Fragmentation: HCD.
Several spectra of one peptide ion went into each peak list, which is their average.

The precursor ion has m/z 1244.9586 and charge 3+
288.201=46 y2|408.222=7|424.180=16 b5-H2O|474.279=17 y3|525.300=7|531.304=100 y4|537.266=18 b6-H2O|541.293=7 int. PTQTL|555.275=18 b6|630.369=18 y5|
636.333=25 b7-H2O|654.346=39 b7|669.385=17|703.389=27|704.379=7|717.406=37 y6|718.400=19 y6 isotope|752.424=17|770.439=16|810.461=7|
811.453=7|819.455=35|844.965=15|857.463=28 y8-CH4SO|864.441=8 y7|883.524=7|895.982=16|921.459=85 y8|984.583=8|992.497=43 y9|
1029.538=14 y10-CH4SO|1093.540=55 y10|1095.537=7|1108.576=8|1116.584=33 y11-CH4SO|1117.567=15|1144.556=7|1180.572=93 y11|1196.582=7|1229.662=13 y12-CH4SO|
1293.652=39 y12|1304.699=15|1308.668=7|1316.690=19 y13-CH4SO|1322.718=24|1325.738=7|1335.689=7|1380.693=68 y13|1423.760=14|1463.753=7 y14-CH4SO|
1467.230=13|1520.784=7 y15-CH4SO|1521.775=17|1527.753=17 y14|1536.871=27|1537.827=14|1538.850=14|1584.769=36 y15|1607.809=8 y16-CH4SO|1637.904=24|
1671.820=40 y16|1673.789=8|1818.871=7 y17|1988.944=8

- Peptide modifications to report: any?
  Yes, record oxidation on K8, carbamidomethylation on C17 and oxidation on M29.

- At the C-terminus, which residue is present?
  Arginine, written R.

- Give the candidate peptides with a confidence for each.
  - ESGPALVK(+15.99)PTQTLTLTC(+57.02)TFSGFSLSTAGM(+15.99)SVGWIR	0.99

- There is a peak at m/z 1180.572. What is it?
  The ion at m/z 1180.572 is y11, corresponding to the last 11 residues (STAGMSVGWIR), charge 1+.

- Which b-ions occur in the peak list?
  b6 and b7.